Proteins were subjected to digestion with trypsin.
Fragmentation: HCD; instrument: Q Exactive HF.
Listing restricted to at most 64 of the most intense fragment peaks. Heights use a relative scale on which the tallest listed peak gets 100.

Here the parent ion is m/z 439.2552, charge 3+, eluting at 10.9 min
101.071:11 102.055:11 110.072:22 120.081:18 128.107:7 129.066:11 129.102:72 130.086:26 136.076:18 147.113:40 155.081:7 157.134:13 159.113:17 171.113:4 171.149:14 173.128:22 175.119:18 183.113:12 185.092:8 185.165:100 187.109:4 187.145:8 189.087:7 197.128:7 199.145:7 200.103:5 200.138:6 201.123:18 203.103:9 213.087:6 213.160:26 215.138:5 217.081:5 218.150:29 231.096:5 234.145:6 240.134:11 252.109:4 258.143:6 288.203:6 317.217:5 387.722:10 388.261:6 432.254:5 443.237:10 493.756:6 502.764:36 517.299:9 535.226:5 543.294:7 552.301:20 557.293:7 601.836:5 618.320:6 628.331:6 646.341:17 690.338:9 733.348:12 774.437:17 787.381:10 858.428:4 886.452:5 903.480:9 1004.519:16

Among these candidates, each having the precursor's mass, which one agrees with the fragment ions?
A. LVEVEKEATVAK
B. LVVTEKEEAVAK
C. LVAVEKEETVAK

Selected: B, LVVTEKEEAVAK. Matched b and y ions: 7 for A, 14 for B and 7 for C.

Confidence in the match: almost certain
Assigned peaks: 102.055 Imm-E, 129.102 y1-H2O, 130.086 y1-NH3, 147.113 y1, 159.113 y3++, 171.113 int AV, 171.149 int VV-CO, 185.165 a2, 199.145 int VV, 200.138 y2-H2O, 201.123 y2-NH3, 203.103 int TE-CO, 213.087 int TE-H2O, 213.160 b2, 218.150 y2, 231.096 int TE, 240.134 int EK-H2O, 258.143 int EK, 317.217 y3, 387.722 y7++, 443.237 y8-H2O++, 493.756 y9-H2O++, 502.764 y9++, 517.299 y5, 543.294 y10-H2O++, 552.301 y10++, 601.836 y11++, 628.331 y6-H2O, 646.341 y6, 774.437 y7, 886.452 y8-NH3, 903.480 y8, 1004.519 y9